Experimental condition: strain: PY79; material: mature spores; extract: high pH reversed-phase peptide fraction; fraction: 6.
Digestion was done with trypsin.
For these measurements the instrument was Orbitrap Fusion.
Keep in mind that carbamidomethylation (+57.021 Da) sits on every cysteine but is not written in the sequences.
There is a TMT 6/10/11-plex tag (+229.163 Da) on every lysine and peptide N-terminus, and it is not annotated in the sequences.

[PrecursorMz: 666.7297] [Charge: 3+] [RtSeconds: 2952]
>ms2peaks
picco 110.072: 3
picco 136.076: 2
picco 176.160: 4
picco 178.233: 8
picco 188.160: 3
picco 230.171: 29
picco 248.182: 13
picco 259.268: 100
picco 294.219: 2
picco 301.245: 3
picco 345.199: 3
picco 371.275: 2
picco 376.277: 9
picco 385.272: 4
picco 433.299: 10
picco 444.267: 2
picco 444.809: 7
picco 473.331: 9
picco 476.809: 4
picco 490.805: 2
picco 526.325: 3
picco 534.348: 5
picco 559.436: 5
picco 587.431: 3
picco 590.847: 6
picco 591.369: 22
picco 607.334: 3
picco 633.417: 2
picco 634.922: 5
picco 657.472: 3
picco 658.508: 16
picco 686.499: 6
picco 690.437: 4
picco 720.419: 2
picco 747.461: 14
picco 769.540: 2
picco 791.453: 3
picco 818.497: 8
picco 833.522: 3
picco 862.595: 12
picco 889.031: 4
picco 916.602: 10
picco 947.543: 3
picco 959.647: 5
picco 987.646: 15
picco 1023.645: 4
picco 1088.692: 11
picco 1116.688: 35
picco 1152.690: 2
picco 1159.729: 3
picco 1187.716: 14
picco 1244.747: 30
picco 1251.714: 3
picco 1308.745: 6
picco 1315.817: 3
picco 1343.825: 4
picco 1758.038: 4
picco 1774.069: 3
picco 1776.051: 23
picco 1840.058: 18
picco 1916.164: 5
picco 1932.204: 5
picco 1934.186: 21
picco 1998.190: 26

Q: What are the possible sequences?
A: KVM(ox)FAEAGVGTGK
Confidence: 0.99

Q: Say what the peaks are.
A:
ion	m/z
tag ion	230.171
b1++	294.219
y1	376.277
y2	433.299
b4++	490.805
b5++	526.325
y3	534.348
a1	559.436
b1	587.431
b6++	590.847
y4	591.369
a2	658.508
b2	686.499
y5	690.437
y6	747.461
b3-CH4SO	769.540
y7	818.497
b4-CH4SO	916.602
y8	947.543
b5-CH4SO	987.646
b6-CH4SO	1116.688
b8-CH4SO	1244.747
b7	1251.714
b8	1308.745

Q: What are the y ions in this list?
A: y1, y2, y3, y4, y5, y6, y7 and y8.

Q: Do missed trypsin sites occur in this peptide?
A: The number of missed sites is 1: after K1.

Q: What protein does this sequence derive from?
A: Probable ATP-dependent helicase YpvA (ypvA, P50831), residues 58 to 70.